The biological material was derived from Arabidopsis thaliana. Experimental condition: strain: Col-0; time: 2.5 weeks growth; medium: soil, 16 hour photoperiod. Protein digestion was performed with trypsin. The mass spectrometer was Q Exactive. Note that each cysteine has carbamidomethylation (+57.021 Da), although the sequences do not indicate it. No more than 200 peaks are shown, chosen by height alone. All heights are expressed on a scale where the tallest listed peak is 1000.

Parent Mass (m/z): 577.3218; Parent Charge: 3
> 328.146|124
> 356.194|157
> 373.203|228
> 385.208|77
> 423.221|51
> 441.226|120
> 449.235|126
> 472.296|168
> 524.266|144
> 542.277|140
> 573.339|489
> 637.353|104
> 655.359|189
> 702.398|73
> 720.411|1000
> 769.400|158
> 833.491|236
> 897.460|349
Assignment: HW(+3.99)ITINQLFTVPTR
Est. probability: 90%
Mass error: +7.2 ppm
Share of listed intensity explained: 94%
Cleavages seen: 9 of 13
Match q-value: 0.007
Observed mass: 1728.944 Da
Order not shown by the fragments: H1-W2, V11-R14
Fragment assignments:
328.146	b2+
356.194	y3-NH3+
385.208	b6++
423.221	b3-H2O+
441.226	b3+
449.235	b7++
472.296	y4+
524.266	b4-H2O+
542.277	b4+
573.339	y5+
637.353	b5-H2O+
655.359	b5+
702.398	y6-H2O+
720.411	y6+
769.400	b6+
833.491	y7+
897.460	b7+